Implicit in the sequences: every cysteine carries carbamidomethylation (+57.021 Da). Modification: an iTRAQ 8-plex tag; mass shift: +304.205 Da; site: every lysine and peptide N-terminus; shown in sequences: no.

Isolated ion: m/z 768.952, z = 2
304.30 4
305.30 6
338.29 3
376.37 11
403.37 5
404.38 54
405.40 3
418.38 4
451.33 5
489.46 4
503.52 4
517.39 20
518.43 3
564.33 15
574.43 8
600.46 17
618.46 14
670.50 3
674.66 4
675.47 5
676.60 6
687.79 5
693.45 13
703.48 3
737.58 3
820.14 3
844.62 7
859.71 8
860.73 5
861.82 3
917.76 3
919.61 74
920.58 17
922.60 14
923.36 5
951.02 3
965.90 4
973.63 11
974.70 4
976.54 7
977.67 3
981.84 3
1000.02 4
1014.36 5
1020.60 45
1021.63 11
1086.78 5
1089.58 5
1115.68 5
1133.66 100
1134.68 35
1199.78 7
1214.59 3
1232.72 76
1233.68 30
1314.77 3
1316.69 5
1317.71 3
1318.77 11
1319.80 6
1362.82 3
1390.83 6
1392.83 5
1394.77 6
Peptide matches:
1. VLTPEELLYR - 99%
Mods: only the fixed ones
Elemental formula: C64[13C]7H117N16[15N]O20
Monoisotopic mass: 1535.8866 Da
Share of listed intensity explained: 64%
Bond coverage: 8 of 9
Protein: Small G protein signaling modulator 3 (Sgsm3, Q6P6R7)
Residues: 624-633
Measured neutral mass: 1535.889 Da
Marked peaks: 1133.66: y9, 919.61: y7, 404.38: b1, 1020.60: y8, 1134.68: y9 13C, 517.39: b2, 920.58: y7 13C, 600.46: b3-H2O, 564.33: y4, 618.46: b3, 693.45: y5, 376.37: a1, 1021.63: y8 13C, 973.63: b6, 1199.78: b8, 844.62: b5, 675.47: y5-H2O, 451.33: y3, 1086.78: b7, 1115.68: y9-H2O, 489.46: a2, 974.70: b6 13C, 405.40: b1 13C, 1362.82: b9, 518.43: b2 13C, 338.29: y2

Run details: This one is from Rattus rattus. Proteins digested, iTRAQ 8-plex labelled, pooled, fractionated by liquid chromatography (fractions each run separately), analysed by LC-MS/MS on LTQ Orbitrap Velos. Sample details: material: INS-1E insulinoma cells; strain: INS-1E. Cleavage enzyme: trypsin. The instrument in this experiment was LTQ Orbitrap Velos; ions were fragmented by CID. Expect fragment mass errors of up to 0.5 m/z.